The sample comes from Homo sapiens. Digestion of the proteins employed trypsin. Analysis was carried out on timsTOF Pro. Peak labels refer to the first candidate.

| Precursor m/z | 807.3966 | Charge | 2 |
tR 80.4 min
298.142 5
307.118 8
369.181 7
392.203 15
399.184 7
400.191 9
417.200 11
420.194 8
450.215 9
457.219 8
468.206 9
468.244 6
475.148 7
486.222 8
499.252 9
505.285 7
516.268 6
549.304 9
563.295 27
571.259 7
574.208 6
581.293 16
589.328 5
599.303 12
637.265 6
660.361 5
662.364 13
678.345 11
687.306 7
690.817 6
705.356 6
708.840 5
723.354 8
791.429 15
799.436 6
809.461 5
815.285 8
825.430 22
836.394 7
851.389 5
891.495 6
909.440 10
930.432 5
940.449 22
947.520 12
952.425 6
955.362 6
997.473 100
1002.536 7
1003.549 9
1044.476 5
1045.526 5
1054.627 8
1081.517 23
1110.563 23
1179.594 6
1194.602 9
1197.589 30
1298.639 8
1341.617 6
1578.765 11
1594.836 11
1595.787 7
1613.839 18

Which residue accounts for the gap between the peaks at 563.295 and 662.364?
Peak-to-peak difference 99.069; matches valine (V), residue mass 99.068.

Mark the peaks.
{"450.215": "y3", "563.295": "y4", "662.364": "y5", "825.430": "y6", "940.449": "y7", "997.473": "y8", "499.252": "y8++", "1110.563": "y9", "1197.589": "y10", "599.303": "y10++", "1298.639": "y11", "417.200": "b4", "952.425": "b9", "1179.594": "y10-H2O", "298.142": "b3-H2O", "399.184": "b4-H2O", "486.222": "b5-H2O"}

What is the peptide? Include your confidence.
* DSLTSLGDYVLTC(+71.04)R - 99%

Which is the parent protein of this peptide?
SH2 domain-containing protein 3C (SH2D3C, Q8N5H7), residues 244 to 257.